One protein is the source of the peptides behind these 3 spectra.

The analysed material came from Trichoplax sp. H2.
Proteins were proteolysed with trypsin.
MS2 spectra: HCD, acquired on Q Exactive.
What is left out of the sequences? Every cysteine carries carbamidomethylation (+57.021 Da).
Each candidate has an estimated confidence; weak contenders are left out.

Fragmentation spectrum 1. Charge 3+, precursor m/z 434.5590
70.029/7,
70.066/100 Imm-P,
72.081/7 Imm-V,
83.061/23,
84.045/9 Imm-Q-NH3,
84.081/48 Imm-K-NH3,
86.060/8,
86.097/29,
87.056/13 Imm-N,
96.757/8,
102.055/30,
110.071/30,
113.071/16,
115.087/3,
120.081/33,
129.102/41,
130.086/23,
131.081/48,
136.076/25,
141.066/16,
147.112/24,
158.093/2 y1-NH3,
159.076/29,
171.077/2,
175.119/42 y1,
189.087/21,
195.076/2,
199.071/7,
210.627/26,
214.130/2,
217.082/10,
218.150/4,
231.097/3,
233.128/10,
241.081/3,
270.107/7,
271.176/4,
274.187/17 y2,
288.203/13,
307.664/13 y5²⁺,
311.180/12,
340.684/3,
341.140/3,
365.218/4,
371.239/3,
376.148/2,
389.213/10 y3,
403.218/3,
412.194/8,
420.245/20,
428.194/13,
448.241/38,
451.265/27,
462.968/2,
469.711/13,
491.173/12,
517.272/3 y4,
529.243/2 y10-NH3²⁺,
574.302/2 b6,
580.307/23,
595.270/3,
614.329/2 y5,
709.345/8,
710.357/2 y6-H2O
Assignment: KVSMGANPQDVR
Assignment confidence: 99%
Runners-up: none close
Probably co-isolated: RGPHPYDDFAK (3+, m/z 434.88): 147.11 (y1), 214.13 (b2), 218.15 (y2), 311.18 (b3), 365.22 (y3), 448.24 (b4), 595.27 (y5)

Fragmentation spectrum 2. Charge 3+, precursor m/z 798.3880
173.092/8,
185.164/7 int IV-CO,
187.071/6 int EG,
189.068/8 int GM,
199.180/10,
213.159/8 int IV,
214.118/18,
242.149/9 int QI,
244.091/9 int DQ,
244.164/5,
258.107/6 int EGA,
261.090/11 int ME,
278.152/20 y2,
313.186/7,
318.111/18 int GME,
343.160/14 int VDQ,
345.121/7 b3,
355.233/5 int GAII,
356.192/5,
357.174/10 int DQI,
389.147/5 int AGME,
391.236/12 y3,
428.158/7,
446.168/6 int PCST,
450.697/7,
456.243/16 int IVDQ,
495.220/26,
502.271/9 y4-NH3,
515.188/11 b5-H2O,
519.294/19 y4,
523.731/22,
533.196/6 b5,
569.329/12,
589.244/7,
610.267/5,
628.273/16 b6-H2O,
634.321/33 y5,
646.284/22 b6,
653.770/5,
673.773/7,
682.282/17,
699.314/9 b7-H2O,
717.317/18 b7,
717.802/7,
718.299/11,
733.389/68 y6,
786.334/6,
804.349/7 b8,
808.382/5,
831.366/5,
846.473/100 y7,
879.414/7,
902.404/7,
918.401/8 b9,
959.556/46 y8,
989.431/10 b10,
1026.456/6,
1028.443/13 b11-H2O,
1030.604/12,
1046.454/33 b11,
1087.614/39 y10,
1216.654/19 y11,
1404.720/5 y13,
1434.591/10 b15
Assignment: SPCSTIASNAGMEGAIIVDQIMK
Assignment confidence: 95%
Runners-up: none close

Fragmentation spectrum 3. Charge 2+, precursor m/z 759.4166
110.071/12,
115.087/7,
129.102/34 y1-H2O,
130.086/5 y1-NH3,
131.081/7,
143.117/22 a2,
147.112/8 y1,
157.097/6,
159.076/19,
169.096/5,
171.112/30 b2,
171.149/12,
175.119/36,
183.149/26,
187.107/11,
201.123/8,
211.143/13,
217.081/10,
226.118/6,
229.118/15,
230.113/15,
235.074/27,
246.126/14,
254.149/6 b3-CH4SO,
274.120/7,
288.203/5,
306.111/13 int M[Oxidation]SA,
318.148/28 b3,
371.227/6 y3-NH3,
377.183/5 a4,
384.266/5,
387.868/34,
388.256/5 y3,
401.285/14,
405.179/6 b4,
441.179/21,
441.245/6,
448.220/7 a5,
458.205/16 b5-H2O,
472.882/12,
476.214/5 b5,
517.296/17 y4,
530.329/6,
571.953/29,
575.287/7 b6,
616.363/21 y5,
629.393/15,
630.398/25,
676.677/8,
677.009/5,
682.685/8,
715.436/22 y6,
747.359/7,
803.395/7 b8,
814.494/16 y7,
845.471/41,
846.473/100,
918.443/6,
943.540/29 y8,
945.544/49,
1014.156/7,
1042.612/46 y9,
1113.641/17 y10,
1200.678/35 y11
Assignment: GIM[Oxidation]SAVEVVVEQLK
Assignment confidence: 99%
Runners-up: none close

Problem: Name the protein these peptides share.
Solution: Heat shock protein 60 (TRIADDRAFT_54071, B3RR11, Trichoplax adhaerens).

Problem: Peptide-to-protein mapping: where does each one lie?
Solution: KVSMGANPQDVR (131-142), GIMSAVEVVVEQLK (144-157), SPCSTIASNAGMEGAIIVDQIMK (475-497).

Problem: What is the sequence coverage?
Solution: covered=49; length=578 residues; coverage=8%